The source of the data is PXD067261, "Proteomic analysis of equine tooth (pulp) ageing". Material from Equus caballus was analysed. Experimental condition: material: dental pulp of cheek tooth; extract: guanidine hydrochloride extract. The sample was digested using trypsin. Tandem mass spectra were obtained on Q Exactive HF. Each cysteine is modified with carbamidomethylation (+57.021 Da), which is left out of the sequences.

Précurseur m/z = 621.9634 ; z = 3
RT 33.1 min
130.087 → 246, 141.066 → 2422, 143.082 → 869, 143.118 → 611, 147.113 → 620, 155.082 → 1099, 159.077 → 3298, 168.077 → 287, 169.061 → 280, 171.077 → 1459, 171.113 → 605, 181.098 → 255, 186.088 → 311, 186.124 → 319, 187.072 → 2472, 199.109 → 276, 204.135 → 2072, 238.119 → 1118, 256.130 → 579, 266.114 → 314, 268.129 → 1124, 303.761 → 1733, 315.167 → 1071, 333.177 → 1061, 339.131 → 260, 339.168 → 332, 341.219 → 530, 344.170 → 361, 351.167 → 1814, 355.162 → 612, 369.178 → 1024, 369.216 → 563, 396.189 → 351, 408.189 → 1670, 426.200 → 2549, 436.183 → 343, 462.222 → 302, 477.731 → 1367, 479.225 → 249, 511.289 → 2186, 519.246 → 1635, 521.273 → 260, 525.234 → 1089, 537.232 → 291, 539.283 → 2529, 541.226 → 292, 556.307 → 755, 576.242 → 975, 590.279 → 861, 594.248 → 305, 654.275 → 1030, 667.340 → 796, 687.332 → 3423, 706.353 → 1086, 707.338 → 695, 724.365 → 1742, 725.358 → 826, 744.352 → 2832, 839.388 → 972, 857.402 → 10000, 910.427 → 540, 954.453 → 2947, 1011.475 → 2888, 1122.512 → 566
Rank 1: GEP[Oxidation]GPTGIQGPP[Oxidation]GPAGEEGK
Confidence: 70%
Also possible: none
Measured neutral mass: 1862.868 Da
Explained peaks:
130.087 → 246 (y1-NH3), 141.066 → 2422 (unknown), 143.082 → 869 (P[Oxidation]G-CO internal), 143.118 → 611 (GI-CO internal), 147.113 → 620 (y1), 155.082 → 1099 (GP internal), 159.077 → 3298 (a2), 168.077 → 287 (unknown), 169.061 → 280 (b2-H2O), 171.077 → 1459 (P[Oxidation]G internal), 171.113 → 605 (GI internal), 181.098 → 255 (PT-H2O internal), 186.088 → 311 (QG internal), 186.124 → 319 (y2-H2O), 187.072 → 2472 (b2), 199.109 → 276 (PT internal), 204.135 → 2072 (y2), 238.119 → 1118 (GPT-H2O internal), 256.130 → 579 (GPT internal), 266.114 → 314 (unknown), 268.129 → 1124 (P[Oxidation]GP internal), 303.761 → 1733 (unknown), 315.167 → 1071 (y3-H2O), 333.177 → 1061 (y3), 339.131 → 260 (b4-H2O), 339.168 → 332 (P[Oxidation]GPA internal), 341.219 → 530 (unknown), 344.170 → 361 (y7++), 351.167 → 1814 (unknown), 355.162 → 612 (PAGE internal), 369.178 → 1024 (P[Oxidation]GPT internal), 369.216 → 563 (PTGI internal), 396.189 → 351 (QGPP[Oxidation] internal), 408.189 → 1670 (unknown), 426.200 → 2549 (P[Oxidation]GPTG internal), 436.183 → 343 (b5-H2O), 462.222 → 302 (y4), 477.731 → 1367 (y10++), 479.225 → 249 (unknown), 511.289 → 2186 (unknown), 519.246 → 1635 (y5), 521.273 → 260 (unknown), 525.234 → 1089 (P[Oxidation]GPAGE internal), 537.232 → 291 (b6-H2O), 539.283 → 2529 (P[Oxidation]GPTGI internal), 541.226 → 292 (PAGEEG internal), 556.307 → 755 (unknown), 576.242 → 975 (unknown), 590.279 → 861 (y6), 594.248 → 305 (b7-H2O), 654.275 → 1030 (unknown), 667.340 → 796 (unknown), 687.332 → 3423 (y7), 706.353 → 1086 (unknown), 707.338 → 695 (b8-H2O), 724.365 → 1742 (unknown), 725.358 → 826 (unknown), 744.352 → 2832 (y8), 839.388 → 972 (y9-H2O), 857.402 → 10000 (y9), 910.427 → 540 (b10), 954.453 → 2947 (y10), 1011.475 → 2888 (y11), 1122.512 → 566 (y12-NH3)